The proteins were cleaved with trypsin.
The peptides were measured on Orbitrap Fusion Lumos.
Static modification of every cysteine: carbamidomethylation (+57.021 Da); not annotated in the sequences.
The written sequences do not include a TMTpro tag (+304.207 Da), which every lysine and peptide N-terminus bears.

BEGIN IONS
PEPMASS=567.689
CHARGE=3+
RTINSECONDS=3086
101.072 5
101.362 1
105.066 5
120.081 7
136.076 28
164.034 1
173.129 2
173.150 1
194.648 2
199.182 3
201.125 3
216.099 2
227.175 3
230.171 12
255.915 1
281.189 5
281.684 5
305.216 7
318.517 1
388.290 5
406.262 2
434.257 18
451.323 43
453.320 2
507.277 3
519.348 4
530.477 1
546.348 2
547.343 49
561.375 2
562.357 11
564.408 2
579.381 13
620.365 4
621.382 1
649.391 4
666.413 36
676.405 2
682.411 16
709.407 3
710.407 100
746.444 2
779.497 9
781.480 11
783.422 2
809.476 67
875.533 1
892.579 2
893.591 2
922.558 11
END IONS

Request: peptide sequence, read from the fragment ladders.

Precursor neutral mass is 1700.045 Da (m/z 567.689, charge state 3+).

y series from the C-terminal end, starting value H2O + H+ (19.018):
y1 451.323: +432.305 = K(+304.21)
y2 579.381: +128.058 = Q
y3 666.413: +87.032 = S
y4 779.497: +113.084 = L/I
y5 892.579: +113.082 = L/I
Remaining mass between the last y ion and MH+: 808.47 = a gap that this step does not resolve

We read the b series from the N-terminus, starting from a proton (1.007):
b1 434.257: +433.250 = E with the terminal +304.21
b2 547.343: +113.086 = L/I
b3 710.407: +163.064 = Y
b4 809.476: +99.069 = V
b5 922.558: +113.082 = L/I

Assigned peptide ELYVILSQK, theoretical mass 1700.037 Da. The ladders do not distinguish L from I.

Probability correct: 99%
Assignments: 101.07 = imm Q, 136.08 = imm Y, 173.13 = int(LS-CO), 199.18 = int(IL-CO), 201.13 = int(LS), 216.10 = int(SQ), 227.18 = int(IL), 281.68 = y2-NH3++, 305.22 = whole tag, 406.26 = a1, 434.26 = b1, 451.32 = y1, 519.35 = a2, 547.34 = b2, 562.36 = y2-NH3, 579.38 = y2, 649.39 = y3-NH3, 666.41 = y3, 682.41 = a3, 710.41 = b3, 779.50 = y4, 781.48 = a4, 809.48 = b4, 892.58 = y5, 922.56 = b5